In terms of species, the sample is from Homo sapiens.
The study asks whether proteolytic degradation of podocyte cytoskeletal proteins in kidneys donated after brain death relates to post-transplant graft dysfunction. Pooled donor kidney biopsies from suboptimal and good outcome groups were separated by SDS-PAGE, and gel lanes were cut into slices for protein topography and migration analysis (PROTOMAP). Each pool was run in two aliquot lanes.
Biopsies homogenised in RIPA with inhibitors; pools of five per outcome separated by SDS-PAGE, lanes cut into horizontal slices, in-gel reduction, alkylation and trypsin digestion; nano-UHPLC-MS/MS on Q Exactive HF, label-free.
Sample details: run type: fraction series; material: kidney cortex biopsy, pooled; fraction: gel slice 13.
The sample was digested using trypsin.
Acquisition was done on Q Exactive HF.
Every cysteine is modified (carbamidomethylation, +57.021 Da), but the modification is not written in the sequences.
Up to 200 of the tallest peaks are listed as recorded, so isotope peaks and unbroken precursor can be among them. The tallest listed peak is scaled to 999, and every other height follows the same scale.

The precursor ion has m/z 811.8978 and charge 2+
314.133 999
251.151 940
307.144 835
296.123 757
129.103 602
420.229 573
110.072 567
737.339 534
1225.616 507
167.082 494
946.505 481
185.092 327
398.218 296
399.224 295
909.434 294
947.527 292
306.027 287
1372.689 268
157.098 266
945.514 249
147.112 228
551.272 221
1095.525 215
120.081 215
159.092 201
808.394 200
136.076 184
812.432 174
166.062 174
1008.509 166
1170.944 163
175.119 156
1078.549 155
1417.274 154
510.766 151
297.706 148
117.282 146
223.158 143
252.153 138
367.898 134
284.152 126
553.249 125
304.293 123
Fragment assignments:
  147.112 y1 +K
  307.144 y2 +C
  420.229 y3 +L
  551.272 y4 +M
  737.339 y5 +W
  808.394 y6 +A
  909.434 y7 +T
  1008.509 y8 +V
  1095.525 y9 +S
  185.092 b2 +PS
  314.133 b3 +E
  129.103 y1-H2O
  167.082 b2-H2O
  296.123 b3-H2O
  157.098 a2
  159.092 imm. W
Candidates: {"PSELTSVTAWMLCK": 0.99}
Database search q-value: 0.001; Species: Homo sapiens